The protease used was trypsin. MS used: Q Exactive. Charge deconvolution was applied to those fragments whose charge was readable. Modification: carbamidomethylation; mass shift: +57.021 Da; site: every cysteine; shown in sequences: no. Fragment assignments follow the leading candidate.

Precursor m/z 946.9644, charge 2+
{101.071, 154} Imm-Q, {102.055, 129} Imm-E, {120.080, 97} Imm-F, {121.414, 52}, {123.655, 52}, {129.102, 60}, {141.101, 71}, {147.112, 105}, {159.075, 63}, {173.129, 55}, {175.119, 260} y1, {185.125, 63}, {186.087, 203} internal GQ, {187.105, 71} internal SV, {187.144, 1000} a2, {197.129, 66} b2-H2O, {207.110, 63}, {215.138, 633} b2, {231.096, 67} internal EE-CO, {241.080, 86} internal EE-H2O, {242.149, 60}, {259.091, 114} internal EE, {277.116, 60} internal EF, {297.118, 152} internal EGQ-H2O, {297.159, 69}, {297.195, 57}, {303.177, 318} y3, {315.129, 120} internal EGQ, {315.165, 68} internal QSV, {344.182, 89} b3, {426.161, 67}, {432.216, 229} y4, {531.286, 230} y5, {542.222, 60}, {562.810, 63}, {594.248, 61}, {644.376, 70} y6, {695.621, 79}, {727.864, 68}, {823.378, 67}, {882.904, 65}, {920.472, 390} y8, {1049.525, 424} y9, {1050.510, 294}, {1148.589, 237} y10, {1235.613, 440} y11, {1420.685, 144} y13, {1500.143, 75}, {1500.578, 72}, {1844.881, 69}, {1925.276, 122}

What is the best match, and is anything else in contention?
#1 TLEEGQSVEFEIVEGAR, 99%

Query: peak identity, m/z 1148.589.
At m/z 1148.589 the ion is y10, which denotes the last 10 residues (VEFEIVEGAR), charge 1+.

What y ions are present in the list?
y1, y3, y4, y5, y6, y8, y9, y10, y11 and y13.

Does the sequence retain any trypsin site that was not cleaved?
Zero.